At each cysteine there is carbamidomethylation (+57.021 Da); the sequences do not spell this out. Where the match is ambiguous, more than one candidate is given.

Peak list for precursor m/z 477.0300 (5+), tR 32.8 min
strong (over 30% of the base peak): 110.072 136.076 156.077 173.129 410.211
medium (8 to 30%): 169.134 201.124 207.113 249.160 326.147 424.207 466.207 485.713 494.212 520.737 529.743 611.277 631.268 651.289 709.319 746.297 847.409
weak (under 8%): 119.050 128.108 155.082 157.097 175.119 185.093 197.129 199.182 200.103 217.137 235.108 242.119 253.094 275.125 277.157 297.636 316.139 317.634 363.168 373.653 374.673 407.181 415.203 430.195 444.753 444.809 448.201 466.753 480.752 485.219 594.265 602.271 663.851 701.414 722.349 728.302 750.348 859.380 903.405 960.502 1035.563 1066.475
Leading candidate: SLPSGSHQGPVIYAQLDHSGGHH - 90%
Modifications: none
Elemental formula: C103H153N33O33
Calculated mass: 2380.1309 Da
Observed mass: 2380.114 Da
Matched peaks: 173.129 -> a(2); 110.072 -> Imm-H; 136.076 -> Imm-Y; 156.077 -> y(1); 201.124 -> b(2); 529.743 -> y(10)++; 494.212 -> y(5); 611.277 -> y(11)++; 485.713 -> y(9)-NH3++; 169.134 -> internal PV-CO; 520.737 -> y(10)-H2O++; 207.113 -> internal YA-CO; 631.268 -> y(6); 746.297 -> y(7); 466.207 -> internal PSGSH; 249.160 -> internal IY-CO; 602.271 -> y(11)-H2O++; 485.219 -> y(9)-H2O++; 157.097 -> internal PS-CO; 316.139 -> y(6)++; 197.129 -> internal PV; 594.265 -> internal PSGSHQ; 200.103 -> internal AQ; 407.181 -> y(4); 275.125 -> y(2)-H2O; 859.380 -> y(8); 430.195 -> y(8)++; 373.653 -> y(7)++; 363.168 -> internal YAQ; 235.108 -> internal YA; 155.082 -> internal GP; 253.094 -> internal DH; 277.157 -> internal IY; 185.093 -> internal PS

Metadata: The biological source of the sample is Homo sapiens. The fragments were produced by HCD.